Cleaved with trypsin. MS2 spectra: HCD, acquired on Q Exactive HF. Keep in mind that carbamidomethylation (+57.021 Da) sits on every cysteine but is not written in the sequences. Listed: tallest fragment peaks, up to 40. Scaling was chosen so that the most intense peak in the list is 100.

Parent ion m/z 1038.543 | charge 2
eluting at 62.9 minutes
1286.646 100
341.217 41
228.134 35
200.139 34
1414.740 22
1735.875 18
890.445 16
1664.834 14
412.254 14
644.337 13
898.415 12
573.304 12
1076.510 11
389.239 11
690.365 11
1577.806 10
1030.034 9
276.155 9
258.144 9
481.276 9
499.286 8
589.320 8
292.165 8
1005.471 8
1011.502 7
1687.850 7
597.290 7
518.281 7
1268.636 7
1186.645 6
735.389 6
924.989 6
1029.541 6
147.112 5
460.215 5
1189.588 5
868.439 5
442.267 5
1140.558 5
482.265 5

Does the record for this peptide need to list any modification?
None to report.

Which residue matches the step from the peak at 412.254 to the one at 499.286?
The peaks are 87.032 apart, matching serine (S) with residue mass 87.032.

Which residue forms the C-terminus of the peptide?
Residue: lysine (K).

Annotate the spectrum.
147.112	y(1)+ +K
276.155	y(2)+ +E
389.239	y(3)+ +I
518.281	y(4)+ +E
589.320	y(5)+ +A
690.365	y(6)+ +T
890.445	y(8)+ +AE
1005.471	y(9)+ +D
1076.510	y(10)+ +A
1189.588	y(11)+ +I
1286.646	y(12)+ +P
1414.740	y(13)+ +K
1577.806	y(14)+ +Y
1664.834	y(15)+ +S
1735.875	y(16)+ +A
868.439	y(16)++
924.989	y(17)++ +I
228.134	b(2)+ +NL
341.217	b(3)+ +I
412.254	b(4)+ +A
499.286	b(5)+ +S
1186.645	b(11)+
1687.850	b(16)+
258.144	y(2)-H2O+
1268.636	y(12)-H2O+
481.276	b(5)-H2O+
482.265	b(5)-NH3+
644.337	b(6)-H2O+
735.389	b(14)-H2O++
200.139	a(2)+
1029.541	parent-H2O++
1030.034	parent-NH3++
292.165	internal YK
597.290	internal PIADAE

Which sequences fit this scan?
NLIASYKPIADAETAEIEK
Chance of being right: 0.99

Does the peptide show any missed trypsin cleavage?
Zero missed sites.